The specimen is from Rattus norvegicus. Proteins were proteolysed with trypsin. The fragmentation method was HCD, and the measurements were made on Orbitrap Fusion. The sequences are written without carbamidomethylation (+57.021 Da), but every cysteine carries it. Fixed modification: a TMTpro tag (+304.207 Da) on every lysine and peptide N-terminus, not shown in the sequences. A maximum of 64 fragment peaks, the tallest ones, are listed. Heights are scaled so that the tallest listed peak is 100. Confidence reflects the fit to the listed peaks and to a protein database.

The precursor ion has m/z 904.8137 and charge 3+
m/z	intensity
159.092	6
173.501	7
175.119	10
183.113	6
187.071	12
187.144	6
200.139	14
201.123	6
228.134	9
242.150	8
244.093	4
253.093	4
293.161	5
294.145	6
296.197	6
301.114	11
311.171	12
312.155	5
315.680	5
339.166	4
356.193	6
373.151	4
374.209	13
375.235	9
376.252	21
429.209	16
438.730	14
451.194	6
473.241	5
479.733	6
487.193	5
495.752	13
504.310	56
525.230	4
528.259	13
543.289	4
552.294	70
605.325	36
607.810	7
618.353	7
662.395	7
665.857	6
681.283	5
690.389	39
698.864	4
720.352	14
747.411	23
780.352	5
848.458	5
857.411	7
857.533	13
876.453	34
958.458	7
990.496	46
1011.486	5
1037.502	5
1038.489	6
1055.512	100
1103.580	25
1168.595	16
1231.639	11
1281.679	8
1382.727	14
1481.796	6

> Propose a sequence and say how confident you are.
AQWGENLQVTLIPTHDTEVTR [99%]

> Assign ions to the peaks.
175.119 = y1, 375.235 = y3, 605.325 = y5, 720.352 = y6, 857.411 = y7, 429.209 = y7++, 958.458 = y8, 479.733 = y8++, 1055.512 = y9, 528.259 = y9++, 1168.595 = y10, 1281.679 = y11, 1382.727 = y12, 1481.796 = y13, 376.252 = b1, 504.310 = b2, 690.389 = b3, 747.411 = b4, 876.453 = b5, 990.496 = b6, 1103.580 = b7, 1231.639 = b8, 1037.502 = y9-H2O, 1038.489 = y9-NH3, 662.395 = a3, 848.458 = a5, 183.113 = internal-VT-H2O, 187.071 = internal-GE, 200.139 = internal-NL-CO, 201.123 = internal-VT, 228.134 = internal-NL, 242.150 = internal-LQ, 244.093 = internal-EN, 253.093 = internal-HD, 301.114 = internal-GEN, 356.193 = internal-NLQ, 373.151 = internal-WGE, 451.194 = internal-PTHD, 487.193 = internal-WGEN, 681.283 = internal-PTHDTE, 159.092 = imm. W

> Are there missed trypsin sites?
Missed sites: 0.